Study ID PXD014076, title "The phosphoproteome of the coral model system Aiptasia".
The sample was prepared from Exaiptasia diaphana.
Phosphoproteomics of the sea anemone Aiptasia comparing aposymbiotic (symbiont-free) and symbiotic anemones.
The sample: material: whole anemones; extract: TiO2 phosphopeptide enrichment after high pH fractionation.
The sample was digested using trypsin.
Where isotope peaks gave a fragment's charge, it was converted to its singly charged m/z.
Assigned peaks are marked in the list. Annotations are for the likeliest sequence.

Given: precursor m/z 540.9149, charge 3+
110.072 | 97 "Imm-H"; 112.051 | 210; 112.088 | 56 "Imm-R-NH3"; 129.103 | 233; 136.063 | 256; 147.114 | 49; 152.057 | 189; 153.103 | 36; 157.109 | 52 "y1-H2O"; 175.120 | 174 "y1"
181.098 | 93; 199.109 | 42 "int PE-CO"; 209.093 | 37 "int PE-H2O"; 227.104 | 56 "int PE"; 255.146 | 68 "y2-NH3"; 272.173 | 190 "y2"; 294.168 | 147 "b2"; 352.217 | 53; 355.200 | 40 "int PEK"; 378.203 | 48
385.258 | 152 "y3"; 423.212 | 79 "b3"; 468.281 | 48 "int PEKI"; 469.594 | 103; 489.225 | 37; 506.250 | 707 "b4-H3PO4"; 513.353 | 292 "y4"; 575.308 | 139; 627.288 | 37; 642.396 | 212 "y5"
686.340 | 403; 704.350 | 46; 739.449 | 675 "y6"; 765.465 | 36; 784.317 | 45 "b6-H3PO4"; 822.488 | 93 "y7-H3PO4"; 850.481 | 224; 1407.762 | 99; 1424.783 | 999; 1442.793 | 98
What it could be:
#1 RHET(ph)PT(ph)PEKIPR [0.99]
Formula: C63H107N21O25P2
Calculated mass: 1619.7222 Da
Explained intensity: 49%
Bonds covered: 8 of 11
Protein: Bromo domain-containing protein (A0A913YJV4)
Protein positions: 197-208
Neutral mass: 1619.723 Da
Order not shown by the fragments: R1-H2, T4-T6